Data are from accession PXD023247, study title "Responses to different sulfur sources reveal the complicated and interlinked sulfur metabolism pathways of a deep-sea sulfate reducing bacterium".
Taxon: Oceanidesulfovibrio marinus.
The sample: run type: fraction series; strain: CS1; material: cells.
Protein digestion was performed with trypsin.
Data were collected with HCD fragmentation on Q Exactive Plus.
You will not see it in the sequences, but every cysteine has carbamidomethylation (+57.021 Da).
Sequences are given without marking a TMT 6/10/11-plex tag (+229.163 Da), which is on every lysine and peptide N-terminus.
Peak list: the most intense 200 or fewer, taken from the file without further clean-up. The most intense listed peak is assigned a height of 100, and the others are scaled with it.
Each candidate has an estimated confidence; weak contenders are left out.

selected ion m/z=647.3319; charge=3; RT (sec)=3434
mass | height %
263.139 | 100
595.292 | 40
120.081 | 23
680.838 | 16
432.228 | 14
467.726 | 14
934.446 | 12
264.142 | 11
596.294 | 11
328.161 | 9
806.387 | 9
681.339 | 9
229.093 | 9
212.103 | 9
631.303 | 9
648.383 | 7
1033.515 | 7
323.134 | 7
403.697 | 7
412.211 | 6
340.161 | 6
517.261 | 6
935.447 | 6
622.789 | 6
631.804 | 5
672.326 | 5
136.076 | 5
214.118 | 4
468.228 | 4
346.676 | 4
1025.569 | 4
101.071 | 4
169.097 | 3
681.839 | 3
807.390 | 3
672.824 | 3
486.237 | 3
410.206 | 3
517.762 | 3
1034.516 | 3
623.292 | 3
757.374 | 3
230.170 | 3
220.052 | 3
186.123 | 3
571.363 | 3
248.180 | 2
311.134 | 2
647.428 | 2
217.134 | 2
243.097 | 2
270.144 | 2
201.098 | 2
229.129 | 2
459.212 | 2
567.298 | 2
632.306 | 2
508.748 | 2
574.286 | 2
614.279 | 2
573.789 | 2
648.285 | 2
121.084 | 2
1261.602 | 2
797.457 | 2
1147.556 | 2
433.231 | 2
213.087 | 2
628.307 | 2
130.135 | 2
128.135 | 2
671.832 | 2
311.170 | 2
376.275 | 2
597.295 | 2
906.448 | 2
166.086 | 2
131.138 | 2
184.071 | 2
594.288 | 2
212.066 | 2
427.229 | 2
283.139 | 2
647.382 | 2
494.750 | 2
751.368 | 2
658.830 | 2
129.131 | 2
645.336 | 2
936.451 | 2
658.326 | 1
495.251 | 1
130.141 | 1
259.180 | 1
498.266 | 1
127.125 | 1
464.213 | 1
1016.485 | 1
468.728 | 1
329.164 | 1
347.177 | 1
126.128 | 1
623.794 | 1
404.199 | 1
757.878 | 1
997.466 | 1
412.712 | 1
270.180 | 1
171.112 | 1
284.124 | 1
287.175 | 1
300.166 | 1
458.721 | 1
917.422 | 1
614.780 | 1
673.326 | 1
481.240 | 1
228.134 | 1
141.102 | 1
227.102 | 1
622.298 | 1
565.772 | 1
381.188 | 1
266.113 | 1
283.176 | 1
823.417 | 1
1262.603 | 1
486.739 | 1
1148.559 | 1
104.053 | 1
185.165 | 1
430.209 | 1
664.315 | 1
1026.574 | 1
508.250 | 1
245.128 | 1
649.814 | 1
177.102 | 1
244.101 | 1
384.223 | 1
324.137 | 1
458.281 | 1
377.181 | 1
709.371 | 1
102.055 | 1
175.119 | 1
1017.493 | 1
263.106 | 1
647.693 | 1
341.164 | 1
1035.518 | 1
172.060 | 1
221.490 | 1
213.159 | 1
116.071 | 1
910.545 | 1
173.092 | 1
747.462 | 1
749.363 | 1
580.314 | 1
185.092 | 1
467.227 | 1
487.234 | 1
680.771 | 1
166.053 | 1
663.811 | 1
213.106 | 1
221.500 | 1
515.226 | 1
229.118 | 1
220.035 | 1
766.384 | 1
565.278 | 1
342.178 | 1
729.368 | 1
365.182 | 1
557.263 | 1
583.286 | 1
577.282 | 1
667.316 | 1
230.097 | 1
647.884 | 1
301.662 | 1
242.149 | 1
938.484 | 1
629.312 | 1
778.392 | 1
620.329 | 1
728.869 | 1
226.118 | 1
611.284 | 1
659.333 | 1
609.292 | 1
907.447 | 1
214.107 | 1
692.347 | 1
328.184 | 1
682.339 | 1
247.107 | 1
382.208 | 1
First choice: SDYPNQVNNVLGFPF
Reliability: 0.99
Runners-up: none
PTMs: only the fixed ones | Intensity explained: 56% | Bonds covered: 13 of 14 | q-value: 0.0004 | Precursor neutral mass: 1938.974 Da
Explained peaks:
* 101.071 = imm. Q
* 120.081 = imm. F
* 121.084 = imm. F 13C
* 126.128 = reporter ion
* 127.125 = reporter ion
* 128.135 = reporter ion
* 129.131 = reporter ion
* 130.135 = reporter ion
* 130.141 = reporter ion
* 131.138 = reporter ion
* 136.076 = imm. Y
* 166.086 = y1
* 171.112 = internal LG
* 185.165 = internal VL-CO
* 186.123 = internal VN-CO
* 201.098 = internal NN-CO
* 212.103 = internal PN
* 213.106 = internal PN 13C
* 213.159 = internal VL
* 214.118 = internal VN
* 228.134 = internal QV
* 229.093 = internal NN
* 230.097 = internal NN 13C
* 230.170 = tag ion
* 245.128 = y2-H2O
* 263.139 = y2
* 264.142 = y2 13C
* 270.180 = internal VLG
* 328.161 = internal VNN
* 329.164 = internal VNN 13C
* 340.161 = internal PNQ
* 341.164 = internal PNQ 13C
* 342.178 = internal NQV
* 384.223 = internal NVLG
* 410.206 = y3
* 427.229 = internal VNNV
* 432.228 = b2
* 433.231 = b2 13C
* 467.227 = y4
* 567.298 = a3
* 577.282 = b3-H2O
* 580.314 = y5
* 595.292 = b3
* 596.294 = b3 13C
* 597.295 = b3 13C2
* 667.316 = internal PNQVNN
* 692.347 = b4
* 778.392 = a5
* 806.387 = b5
* 807.390 = b5 13C
* 906.448 = a6
* 907.447 = a6 13C
* 917.422 = b6-NH3
* 934.446 = b6
* 935.447 = b6 13C
* 936.451 = b6 13C2
* 1016.485 = b7-NH3
* 1017.493 = b7-NH3 13C
* 1033.515 = b7
* 1034.516 = b7 13C
* 1035.518 = b7 13C2
* 1147.556 = b8
* 1148.559 = b8 13C
* 1261.602 = b9
* 1262.603 = b9 13C